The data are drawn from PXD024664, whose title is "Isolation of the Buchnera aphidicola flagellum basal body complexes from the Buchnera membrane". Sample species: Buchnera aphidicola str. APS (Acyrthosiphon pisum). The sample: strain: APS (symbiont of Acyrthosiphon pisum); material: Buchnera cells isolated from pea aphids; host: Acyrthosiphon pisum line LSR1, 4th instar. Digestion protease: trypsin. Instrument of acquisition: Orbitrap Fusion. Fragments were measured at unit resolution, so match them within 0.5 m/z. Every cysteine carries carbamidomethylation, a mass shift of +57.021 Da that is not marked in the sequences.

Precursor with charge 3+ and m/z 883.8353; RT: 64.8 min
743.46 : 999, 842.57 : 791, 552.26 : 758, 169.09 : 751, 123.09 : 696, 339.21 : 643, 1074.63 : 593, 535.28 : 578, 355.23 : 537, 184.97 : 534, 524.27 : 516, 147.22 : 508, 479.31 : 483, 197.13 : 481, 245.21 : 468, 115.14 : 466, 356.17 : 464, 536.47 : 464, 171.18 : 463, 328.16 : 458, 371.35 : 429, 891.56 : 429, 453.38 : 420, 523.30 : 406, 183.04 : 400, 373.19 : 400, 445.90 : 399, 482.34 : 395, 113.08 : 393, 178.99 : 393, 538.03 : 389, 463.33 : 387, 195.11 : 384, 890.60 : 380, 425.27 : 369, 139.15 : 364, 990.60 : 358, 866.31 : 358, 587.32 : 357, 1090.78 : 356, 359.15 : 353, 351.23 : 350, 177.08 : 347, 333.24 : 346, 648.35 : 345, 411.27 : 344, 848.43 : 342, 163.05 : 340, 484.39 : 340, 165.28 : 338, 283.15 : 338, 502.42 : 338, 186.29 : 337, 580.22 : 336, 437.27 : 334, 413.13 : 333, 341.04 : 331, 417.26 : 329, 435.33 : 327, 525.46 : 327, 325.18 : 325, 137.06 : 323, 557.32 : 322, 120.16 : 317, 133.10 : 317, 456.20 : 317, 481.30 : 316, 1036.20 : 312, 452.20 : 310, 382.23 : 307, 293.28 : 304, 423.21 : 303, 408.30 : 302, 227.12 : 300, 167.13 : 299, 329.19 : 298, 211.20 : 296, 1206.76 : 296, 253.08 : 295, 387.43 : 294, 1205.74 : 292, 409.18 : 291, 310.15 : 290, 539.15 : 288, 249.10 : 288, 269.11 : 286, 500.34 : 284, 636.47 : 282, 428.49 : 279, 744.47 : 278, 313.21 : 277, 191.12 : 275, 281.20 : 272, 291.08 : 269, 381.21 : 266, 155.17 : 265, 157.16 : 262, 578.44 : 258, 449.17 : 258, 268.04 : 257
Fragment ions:
120.16	Imm-F
147.22	y1
171.18	b2
227.12	b5^2
373.19	y3
552.26	b6
587.32	y5
743.46	y7
842.57	y8
890.60	b9
1074.63	b11
1090.78	y10
1205.74	y11
ID: LGANPVPLQLAIGAEDTFVGVVDLIK
Estimated probability: 99%
PTMs: none
Chemical formula: C122H201N29O36
Monoisotopic mass: 2648.4789 Da
Mass error: +1.9 ppm
Matched intensity: 17%
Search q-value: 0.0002
Protein match: Elongation factor G (fusA, P57593)
Residues: 162-187